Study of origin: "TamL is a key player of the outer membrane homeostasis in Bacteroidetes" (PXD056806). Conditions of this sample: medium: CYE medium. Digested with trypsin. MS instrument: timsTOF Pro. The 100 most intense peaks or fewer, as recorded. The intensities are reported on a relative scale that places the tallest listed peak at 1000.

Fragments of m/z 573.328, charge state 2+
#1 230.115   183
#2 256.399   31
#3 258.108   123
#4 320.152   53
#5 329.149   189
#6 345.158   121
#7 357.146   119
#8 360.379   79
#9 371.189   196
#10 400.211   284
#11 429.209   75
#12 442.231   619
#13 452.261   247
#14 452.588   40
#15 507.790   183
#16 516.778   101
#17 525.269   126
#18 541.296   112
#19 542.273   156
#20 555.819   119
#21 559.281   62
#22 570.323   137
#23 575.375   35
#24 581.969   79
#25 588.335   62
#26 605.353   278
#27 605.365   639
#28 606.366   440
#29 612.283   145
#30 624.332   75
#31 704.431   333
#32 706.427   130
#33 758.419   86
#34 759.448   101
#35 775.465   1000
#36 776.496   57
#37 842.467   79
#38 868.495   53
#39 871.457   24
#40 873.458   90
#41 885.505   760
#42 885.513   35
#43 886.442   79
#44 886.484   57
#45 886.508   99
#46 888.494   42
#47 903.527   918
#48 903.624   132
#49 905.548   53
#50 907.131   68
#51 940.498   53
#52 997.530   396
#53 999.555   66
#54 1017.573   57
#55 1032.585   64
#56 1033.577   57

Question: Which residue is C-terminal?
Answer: Lysine (K).

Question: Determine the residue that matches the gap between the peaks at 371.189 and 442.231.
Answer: Taking the difference yields 71.042, in agreement with alanine (A), residue mass 71.037.

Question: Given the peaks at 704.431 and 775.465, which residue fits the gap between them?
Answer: Gap: 71.034 | Match: alanine (A) | Residue mass: 71.037

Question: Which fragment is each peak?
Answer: 605.365 -> y_5; 704.431 -> y_6 +V; 775.465 -> y_7 +A; 903.527 -> y_8 +Q; 452.261 -> y_8^2; 1032.585 -> y_9 +E; 516.778 -> y_9^2; 371.189 -> b_3 +LEQ; 442.231 -> b_4 +A; 541.296 -> b_5 +V; 871.457 -> b_8 +TQT; 999.555 -> b_9 +K; 588.335 -> y_5-NH3; 885.513 -> y_8-H2O; 886.484 -> y_8-NH3; 507.790 -> y_9-H2O^2; 624.332 -> b_6-H2O; 230.115 -> internal TQ; 258.108 -> internal EQ; 329.149 -> internal EQA; 606.366 -> y_5 M+1

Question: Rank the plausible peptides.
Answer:
#1 LEQAVTQTKK [99%]